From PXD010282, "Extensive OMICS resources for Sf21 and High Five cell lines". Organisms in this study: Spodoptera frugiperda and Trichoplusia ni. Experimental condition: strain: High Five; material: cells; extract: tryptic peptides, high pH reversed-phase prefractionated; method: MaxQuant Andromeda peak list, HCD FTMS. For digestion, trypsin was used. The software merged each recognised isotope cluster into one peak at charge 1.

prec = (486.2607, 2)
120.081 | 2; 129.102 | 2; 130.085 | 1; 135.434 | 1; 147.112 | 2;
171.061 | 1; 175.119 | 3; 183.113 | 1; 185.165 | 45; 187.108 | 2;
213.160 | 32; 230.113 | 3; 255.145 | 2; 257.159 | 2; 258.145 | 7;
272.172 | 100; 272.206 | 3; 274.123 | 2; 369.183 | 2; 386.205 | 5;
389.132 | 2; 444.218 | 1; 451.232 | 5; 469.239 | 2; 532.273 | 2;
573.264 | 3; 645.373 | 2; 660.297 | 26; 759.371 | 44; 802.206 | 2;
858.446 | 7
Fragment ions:
175.119  y1
185.165  a2
187.108  internal VS
213.160  b2
255.145  y2-NH3
272.172  y2
389.132  internal SEGD
444.218  y4
573.264  y5
660.297  y6
759.371  y7
Candidates, best first:
1. LVVSEGDPR - 99%
Molecular formula: C41H70N12O15 | Calculated monoisotopic mass: 970.5084 Da | Explained intensity: 83% | Bond coverage: 6 of 8 | Observed mass: 970.507 Da | Order not shown by the fragments: L1-V2, G6-D7